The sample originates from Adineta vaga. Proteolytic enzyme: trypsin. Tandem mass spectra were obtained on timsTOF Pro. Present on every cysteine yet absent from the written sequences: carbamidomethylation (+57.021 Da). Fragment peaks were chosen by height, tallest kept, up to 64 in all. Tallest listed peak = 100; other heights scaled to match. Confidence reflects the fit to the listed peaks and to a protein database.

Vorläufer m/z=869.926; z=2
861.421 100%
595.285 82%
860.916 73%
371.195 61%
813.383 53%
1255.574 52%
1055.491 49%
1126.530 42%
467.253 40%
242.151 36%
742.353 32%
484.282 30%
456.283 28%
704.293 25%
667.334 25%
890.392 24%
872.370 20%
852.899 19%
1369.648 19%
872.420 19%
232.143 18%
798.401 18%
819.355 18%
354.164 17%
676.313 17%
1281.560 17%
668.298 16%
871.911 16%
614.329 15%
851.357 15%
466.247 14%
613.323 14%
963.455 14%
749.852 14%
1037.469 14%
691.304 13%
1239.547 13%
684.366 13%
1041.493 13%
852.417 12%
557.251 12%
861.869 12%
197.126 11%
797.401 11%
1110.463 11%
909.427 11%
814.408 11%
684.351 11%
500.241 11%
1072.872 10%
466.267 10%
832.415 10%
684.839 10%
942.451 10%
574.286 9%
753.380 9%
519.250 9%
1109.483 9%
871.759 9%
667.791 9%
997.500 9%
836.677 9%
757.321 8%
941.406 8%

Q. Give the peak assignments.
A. 466.25 -> y(3) +QYR | 595.29 -> y(4) +E | 742.35 -> y(5) +F | 813.38 -> y(6) +A | 1055.49 -> y(8) +NQ | 1126.53 -> y(9) +A | 1255.57 -> y(10) +E | 684.84 -> y(11)++ +I | 242.15 -> b(2) +QL | 371.20 -> b(3) +E | 484.28 -> b(4) +I | 613.32 -> b(5) +E | 684.35 -> b(6) +A | 798.40 -> b(7) +N | 997.50 -> b(9) +QA | 1037.47 -> y(8)-H2O | 519.25 -> y(8)-H2O++ | 676.31 -> y(11)-NH3++ | 354.16 -> b(3)-NH3 | 466.27 -> b(4)-H2O | 467.25 -> b(4)-NH3 | 667.33 -> b(6)-NH3 | 909.43 -> b(8)-NH3 | 456.28 -> a(4) | 860.92 -> p-H2O++ | 861.42 -> p-NH3++

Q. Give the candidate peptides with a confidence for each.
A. QLEIEANQAFEQYR
P(correct): 0.99

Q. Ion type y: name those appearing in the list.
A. y3, y4, y5, y6, y8, y9, y10 and y11.